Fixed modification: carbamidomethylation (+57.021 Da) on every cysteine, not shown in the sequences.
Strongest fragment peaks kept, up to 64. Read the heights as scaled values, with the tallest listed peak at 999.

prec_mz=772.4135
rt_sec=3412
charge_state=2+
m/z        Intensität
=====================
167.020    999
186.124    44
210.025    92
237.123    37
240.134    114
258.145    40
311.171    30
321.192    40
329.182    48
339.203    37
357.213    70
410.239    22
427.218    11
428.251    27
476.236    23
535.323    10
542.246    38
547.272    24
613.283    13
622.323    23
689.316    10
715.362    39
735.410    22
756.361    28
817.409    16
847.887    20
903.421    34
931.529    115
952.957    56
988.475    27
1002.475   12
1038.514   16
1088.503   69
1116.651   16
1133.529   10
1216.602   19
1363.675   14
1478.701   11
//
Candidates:
  YTYGKPVLGSVTMK	strong, 90%
Modified residues: none
Elemental formula: C71H114N16O20S
Theoretical neutral mass: 1542.8116 Da
Mass error: +0.5 ppm
Share of listed intensity explained: 9%
Cleavages seen: 4 of 13
Protein's organism: Salmo salar
Neutral mass: 1542.812 Da
Order not shown by the fragments: Y1-Y3, G4-K5, P6-V7, G9-K14
Ions assigned:
y9	931.529
a2	237.123
y6	622.323
y7	735.410
y11	1116.651

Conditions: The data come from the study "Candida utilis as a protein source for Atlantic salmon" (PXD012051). Sample origin: Salmo salar. Experimental condition: material: blood plasma. The sample was digested using trypsin. Data were collected on Q Exactive.